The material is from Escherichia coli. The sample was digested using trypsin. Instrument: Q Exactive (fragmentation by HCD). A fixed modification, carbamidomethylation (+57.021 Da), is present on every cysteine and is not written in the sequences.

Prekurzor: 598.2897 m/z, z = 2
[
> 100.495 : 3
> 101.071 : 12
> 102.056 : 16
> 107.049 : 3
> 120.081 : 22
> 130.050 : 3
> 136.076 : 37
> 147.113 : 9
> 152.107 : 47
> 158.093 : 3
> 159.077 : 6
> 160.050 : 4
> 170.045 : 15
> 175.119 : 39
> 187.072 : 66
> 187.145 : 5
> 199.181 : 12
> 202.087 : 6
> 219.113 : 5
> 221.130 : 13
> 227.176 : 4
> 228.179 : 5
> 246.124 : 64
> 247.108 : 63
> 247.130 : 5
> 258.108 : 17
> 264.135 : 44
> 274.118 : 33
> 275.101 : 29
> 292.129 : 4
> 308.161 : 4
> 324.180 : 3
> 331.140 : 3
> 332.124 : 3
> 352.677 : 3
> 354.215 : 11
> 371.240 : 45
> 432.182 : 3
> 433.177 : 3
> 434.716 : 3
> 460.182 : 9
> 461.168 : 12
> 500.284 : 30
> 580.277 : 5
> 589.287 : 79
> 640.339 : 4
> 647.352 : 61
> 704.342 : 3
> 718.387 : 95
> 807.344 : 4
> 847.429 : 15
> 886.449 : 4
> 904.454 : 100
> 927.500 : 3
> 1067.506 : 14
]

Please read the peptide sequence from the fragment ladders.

Neutral mass 1194.565 Da (precursor m/z 598.2897, 2+).

The y-ion series, read from the C-terminus, with a start of 19.018 (water plus a proton):
y1 175.119: +156.101 = R
y(n) 371.240: +196.121 = a gap that fits P + V (order open)
y(n) 500.284: +129.044 = E
y(n) 647.352: +147.068 = F
y(n) 718.387: +71.035 = A
y(n) 847.429: +129.042 = E
y(n) 904.454: +57.025 = G
y(n) 1067.506: +163.052 = Y
From the end of the y ladder to the whole peptide (MH+): 128.07 = Q

The steps fix QYGEAFE[gap 196.121]R, where a mass stands for residues that they leave open.

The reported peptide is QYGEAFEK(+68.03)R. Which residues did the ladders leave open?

196.121 Da is K(+68.03), whose residues add up to 196.121.
Its calculated mass is 1194.567 Da, and the precursor gives 1194.565.

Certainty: 99%
Ions assigned: {"904.454": "y7", "718.387": "y5", "589.287": "p-H2O²⁺", "187.072": "internal-GE", "647.352": "y4", "371.240": "y2", "264.135": "a2", "175.119": "y1", "136.076": "imm. Y", "274.118": "b2-H2O", "500.284": "y3", "275.101": "b2-NH3", "120.081": "imm. F", "258.108": "internal-GEA", "102.056": "imm. E", "847.429": "y6", "1067.506": "y8", "461.168": "b4-NH3", "101.071": "a1", "354.215": "y2-NH3", "460.182": "b4-H2O", "159.077": "internal-GE-CO", "219.113": "internal-AF", "886.449": "y7-H2O", "292.129": "b2", "332.124": "b3-NH3", "158.093": "y1-NH3", "324.180": "y4²⁺", "331.140": "b3-H2O"}